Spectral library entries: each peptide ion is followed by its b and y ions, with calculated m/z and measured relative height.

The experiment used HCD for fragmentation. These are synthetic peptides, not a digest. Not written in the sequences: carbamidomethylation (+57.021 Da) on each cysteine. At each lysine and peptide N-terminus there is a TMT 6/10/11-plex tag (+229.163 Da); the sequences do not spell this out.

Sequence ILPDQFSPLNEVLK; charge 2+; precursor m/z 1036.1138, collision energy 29
343.254 <44> <b1>
376.276 <33> <y1>
456.338 <100> <b2>
489.360 <11> <y2>
668.418 <56> <b4>
808.448 <22> <y12(2+)>
864.990 <33> <y13(2+)>
943.545 <11> <b6>
1030.577 <22> <b7>
1041.651 <22> <y7>
1403.810 <33> <y10>
1615.889 <78> <y12>
1728.973 <22> <y13>

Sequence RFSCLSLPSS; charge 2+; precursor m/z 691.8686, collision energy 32
193.082 <6> <y2>
290.135 <100> <y3>
386.271 <2> <b1>
403.219 <6> <y4>
447.247 <5> <b5(2+)>
490.763 <49> <b6(2+)>
547.305 <65> <b7(2+)>
595.831 <14> <b8(2+)>
639.347 <19> <b9(2+)>
893.486 <3> <b5>
980.518 <12> <b6>
1093.603 <29> <b7>

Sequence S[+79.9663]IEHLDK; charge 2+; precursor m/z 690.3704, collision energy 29
371.226 <3> <y4(2+)>
376.276 <100> <y1>
397.169 <25> <b1>
491.303 <27> <y2>
510.253 <3> <b2>
604.387 <22> <y3>
639.295 <20> <b3>
741.446 <35> <y4>
776.354 <7> <b4>
870.488 <15> <y5>
889.438 <4> <b5>
983.572 <16> <y6>
1004.465 <16> <b6>

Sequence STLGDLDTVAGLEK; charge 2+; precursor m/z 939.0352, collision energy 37
317.202 <38> <b1>
376.276 <95> <y1>
418.250 <50> <b2>
505.318 <38> <y2>
531.334 <28> <b3>
588.355 <16> <b4>
618.402 <13> <y3>
675.424 <48> <y4>
703.382 <100> <b5>
746.461 <51> <y5>
816.466 <16> <b6>
845.529 <14> <y6>
931.493 <64> <b7>
946.577 <32> <y7>
1032.541 <24> <b8>
1061.604 <12> <y8>
1131.609 <14> <b9>
1174.688 <17> <y9>
1202.647 <11> <b10>
1259.668 <9> <b11>
1289.715 <3> <y10>
1346.736 <10> <y11>
1372.752 <5> <b12>
1459.821 <3> <y12>
1501.795 <5> <b13>
1560.868 <2> <y13>

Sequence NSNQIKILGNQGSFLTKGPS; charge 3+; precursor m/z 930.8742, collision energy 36
203.103 <10> <y2>
260.124 <3> <y3>
344.213 <25> <b1>
431.245 <9> <b2>
545.288 <13> <b3>
572.348 <100> <b6(2+)>
617.382 <33> <y4>
628.890 <73> <b7(2+)>
673.347 <29> <b4>
685.432 <59> <b8(2+)>
713.943 <24> <b9(2+)>
718.430 <41> <y5>
770.964 <32> <b10(2+)>
786.431 <23> <b5>
831.514 <19> <y6>
834.994 <23> <b11(2+)>
863.504 <36> <b12(2+)>
907.020 <19> <b13(2+)>
978.582 <11> <y7>
980.554 <13> <b14(2+)>
1003.096 <9> <y15(2+)>
1037.096 <12> <b15(2+)>
1059.638 <6> <y16(2+)>
1065.614 <8> <y8>
1087.620 <9> <b16(2+)>
1122.636 <21> <y9>
1143.689 <11> <b6>
1180.689 <5> <y18(2+)>
1224.205 <3> <y19(2+)>
1250.694 <5> <y10>
1256.773 <5> <b7>
1364.737 <3> <y11>
1369.857 <5> <b8>
1421.759 <12> <y12>
1534.843 <3> <y13>

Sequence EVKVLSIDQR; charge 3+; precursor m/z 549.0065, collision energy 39
175.119 <10> <y1>
303.178 <100> <y2>
359.213 <6> <b1>
408.273 <7> <b3(2+)>
457.807 <9> <b4(2+)>
514.349 <10> <b5(2+)>
557.865 <15> <b6(2+)>
594.369 <1> <y8(2+)>
614.407 <3> <b7(2+)>
618.321 <1> <y5>
643.903 <2> <y9(2+)>
671.921 <37> <b8(2+)>
731.405 <1> <y6>
735.950 <2> <b9(2+)>
1187.731 <1> <y8>

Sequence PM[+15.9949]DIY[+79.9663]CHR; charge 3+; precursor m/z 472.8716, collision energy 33
156.593 <3> <y2(2+)>
175.119 <38> <y1>
236.608 <13> <y3(2+)>
312.178 <24> <y2>
327.223 <3> <b1>
358.123 <28> <y4(2+)>
414.665 <36> <y5(2+)>
472.209 <59> <y3>
474.258 <22> <b2>
589.285 <70> <b3>
702.369 <15> <b4>
715.238 <100> <y4>
828.322 <7> <y5>
943.349 <8> <y6>
945.399 <2> <b5>

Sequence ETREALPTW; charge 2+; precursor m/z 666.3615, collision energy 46
205.097 <29> <y1>
306.145 <38> <y2>
359.213 <100> <b1>
373.206 <37> <b4(2+)>
403.198 <10> <y3>
408.724 <19> <b5(2+)>
460.260 <20> <b2>
465.266 <4> <b6(2+)>
616.362 <10> <b3>
745.404 <27> <b4>
816.441 <14> <b5>
929.525 <9> <b6>
973.510 <6> <y8>

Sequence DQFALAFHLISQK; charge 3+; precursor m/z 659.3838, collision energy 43
345.197 <27> <b1>
376.276 <70> <y1>
473.256 <33> <b2>
477.800 <3> <y6(2+)>
504.334 <28> <y2>
580.309 <10> <b8(2+)>
591.366 <99> <y3>
620.324 <46> <b3>
691.361 <100> <b4>
704.450 <72> <y4>
804.445 <72> <b5>
817.534 <30> <y5>
875.482 <93> <b6>
954.593 <4> <y6>
1022.551 <34> <b7>
1101.662 <1> <y7>